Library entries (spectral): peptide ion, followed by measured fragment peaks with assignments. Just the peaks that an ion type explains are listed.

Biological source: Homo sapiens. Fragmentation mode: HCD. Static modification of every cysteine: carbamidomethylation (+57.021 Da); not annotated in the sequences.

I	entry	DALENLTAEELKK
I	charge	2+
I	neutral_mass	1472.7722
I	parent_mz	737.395
m/z (Th)	height	Ion
1287.737	13	y11
1174.647	79	y10
1157.602	16	y10-NH3
1045.587	83	y9
931.558	23	y8
818.465	100	y7
717.415	52	y6
466.283	12	y8²⁺
429.195	15	b4
388.293	19	y3
357.177	21	int(LEN)
300.156	51	b3
275.207	9	y2
243.135	11	int(LE)
215.140	9	int(LT)
187.072	64	b2
159.077	14	a2
147.113	11	y1
129.103	18	y1-H2O
Estimated confidence: 0.99

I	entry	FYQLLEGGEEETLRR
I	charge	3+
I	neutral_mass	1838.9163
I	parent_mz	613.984
m/z (Th)	height	Ion
846.932	28	y14²⁺
765.400	100	y13²⁺
756.889	42	y13-NH3²⁺
756.395	13	y13-H2O²⁺
701.370	96	y12²⁺
644.828	70	y11²⁺
588.286	43	y10²⁺
579.281	5	y10-H2O²⁺
552.282	4	b4
523.765	36	y9²⁺
495.254	3	y8²⁺
439.197	18	b3
402.222	2	y6²⁺
311.139	17	b2
292.129	7	int(YQ)
283.144	64	a2
243.134	2	int(LE)
242.150	5	int(QL)
214.155	3	int(QL-CO)
175.119	6	y1
136.076	31	immonium Y
120.081	41	immonium F
101.071	16	immonium Q
Estimated confidence: 0.99

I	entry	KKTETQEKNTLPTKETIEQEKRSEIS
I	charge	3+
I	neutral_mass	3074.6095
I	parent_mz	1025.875
m/z (Th)	height	Ion
1774.907	10	y15
1448.717	8	y12
1410.211	20	y24²⁺
1319.674	11	y11
1301.699	23	b11
1295.165	12	y22²⁺
1244.644	6	y21²⁺
1179.109	6	b20²⁺
1116.099	6	y19²⁺
1105.547	13	y9
1052.048	9	y18²⁺
1051.063	11	b18²⁺ M+1
1050.554	8	b18²⁺
1020.202	100	prec-NH3³⁺
1019.871	39	prec-H2O³⁺
986.039	12	b17²⁺
983.176	14	y25³⁺
976.501	9	y8
973.521	5	b8
940.474	12	y24³⁺
929.494	6	b16²⁺
887.959	35	y15²⁺
878.965	12	b15²⁺
814.453	10	b14²⁺
719.402	8	y6
651.353	19	b11²⁺
591.308	7	y5
257.197	10	b2
129.102	10	b2²⁺
Estimated confidence: 0.99

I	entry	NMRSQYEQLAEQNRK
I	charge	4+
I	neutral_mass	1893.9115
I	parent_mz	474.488
m/z (Th)	height	Ion
858.481	12	y7
745.397	33	y6
674.361	24	y5
639.827	9	y10²⁺
617.291	21	b5
558.300	9	y9²⁺
549.291	22	y9-H2O²⁺
545.320	18	y4
493.774	16	y8²⁺
485.264	42	y8-NH3²⁺
484.769	21	y8-H2O²⁺
429.745	29	y7²⁺
373.202	34	y6²⁺
337.684	9	y5²⁺
328.678	9	y5-H2O²⁺
258.109	8	int(EQ)
240.099	13	int(EQ-H2O)
218.097	8	a2
147.113	20	y1
136.076	100	immonium Y
130.087	11	y1-NH3
129.103	16	y1-H2O
102.056	25	immonium E
101.072	15	immonium Q
Estimated confidence: 0.99